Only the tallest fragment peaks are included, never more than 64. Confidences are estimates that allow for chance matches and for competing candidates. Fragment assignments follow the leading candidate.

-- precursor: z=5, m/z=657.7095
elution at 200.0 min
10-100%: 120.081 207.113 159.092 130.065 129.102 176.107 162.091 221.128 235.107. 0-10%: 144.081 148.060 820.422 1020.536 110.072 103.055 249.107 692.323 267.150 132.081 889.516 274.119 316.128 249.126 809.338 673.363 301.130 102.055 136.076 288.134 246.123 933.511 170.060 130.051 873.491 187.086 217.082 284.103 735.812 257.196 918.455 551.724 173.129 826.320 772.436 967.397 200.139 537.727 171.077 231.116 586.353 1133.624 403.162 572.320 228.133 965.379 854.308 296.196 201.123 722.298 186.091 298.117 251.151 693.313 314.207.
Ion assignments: 102.055 immonium E, 110.072 immonium H, 120.081 immonium F, 130.051 y1-H2O, 148.060 y1, 159.092 immonium W, 173.129 int. LS-CO, 200.139 int. NL-CO, 201.123 int. LS, 207.113 a2, 217.082 int. TD, 221.128 int. FT-CO, 228.133 int. NL, 235.107 b2, 246.123 int. SW-CO, 249.107 y2, 249.126 int. FT, 251.151 int. HL, 257.196 int. KK, 274.119 int. SW, 288.134 int. WT, 296.196 int. LSI-H2O, 298.117 int. WE-H2O, 301.130 int. WN, 314.207 int. LSI, 316.128 int. WE, 403.162 int. SWE, 572.320 int. KKEW, 692.323 y5, 820.422 y6, 918.455 y14++, 933.511 y7, 1020.536 y8, 1133.624 y9
Best hit: SFFTDDDKQDHLSWEWNLSIKKEWTE
Reliability: 90%
Runners-up: none found
Modifications: none
Matched intensity: 69%
Cleavages seen: 9 of 25
Organism: Homo sapiens
Neutral mass: 3283.511 Da
Residues whose order the peaks leave open: S1-F2, F3-L12, S13-N17, K22-W24

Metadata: Organism(s): Homo sapiens. Experimental condition: material: peripheral blood mononuclear cells; treatment: inflammatory stimulation; extract: cytoplasmic protein fraction; method: Q Exactive, shotgun LC-MS/MS. How were the ions fragmented? By HCD.